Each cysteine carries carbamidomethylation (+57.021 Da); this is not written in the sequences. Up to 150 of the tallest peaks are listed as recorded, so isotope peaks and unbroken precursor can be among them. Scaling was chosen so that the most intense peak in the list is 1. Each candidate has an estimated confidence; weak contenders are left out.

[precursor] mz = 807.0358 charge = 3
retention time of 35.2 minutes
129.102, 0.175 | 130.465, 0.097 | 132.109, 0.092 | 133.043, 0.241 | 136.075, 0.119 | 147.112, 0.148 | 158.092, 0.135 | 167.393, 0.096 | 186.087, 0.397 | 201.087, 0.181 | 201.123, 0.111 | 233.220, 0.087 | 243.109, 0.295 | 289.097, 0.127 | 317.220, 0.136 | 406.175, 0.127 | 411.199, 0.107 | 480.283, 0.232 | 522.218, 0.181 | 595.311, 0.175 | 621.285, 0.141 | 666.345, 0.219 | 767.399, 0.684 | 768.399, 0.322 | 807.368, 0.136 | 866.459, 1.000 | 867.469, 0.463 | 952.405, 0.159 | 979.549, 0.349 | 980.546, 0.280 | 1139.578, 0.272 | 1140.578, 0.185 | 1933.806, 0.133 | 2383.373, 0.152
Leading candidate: NAGYSVDGGMAEQCIVTADYAVK - firm
Theoretical neutral mass: 2418.0832 Da | Error: +1.0 ppm | Explained intensity: 82% | Measured neutral mass: 2418.086 Da
Fragment annotation: 129.10 y1-H2O | 133.04 imm C(cam) | 136.08 imm Y | 147.11 y1 | 158.09 a2 | 186.09 b2 | 201.09 internal AE | 201.12 internal VT | 243.11 b3 | 289.10 internal QC | 317.22 y3 | 406.18 b4 | 480.28 y4 | 595.31 y5 | 666.35 y6 | 767.40 y7 | 768.40 y7 M+1 | 866.46 y8 | 867.47 y8 M+1 | 979.55 y9 | 980.55 y9 M+1 | 1139.58 y10 | 1140.58 y10 M+1

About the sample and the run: Digestion of the proteins employed trypsin. Which instrument and fragmentation? Q Exactive HF and HCD.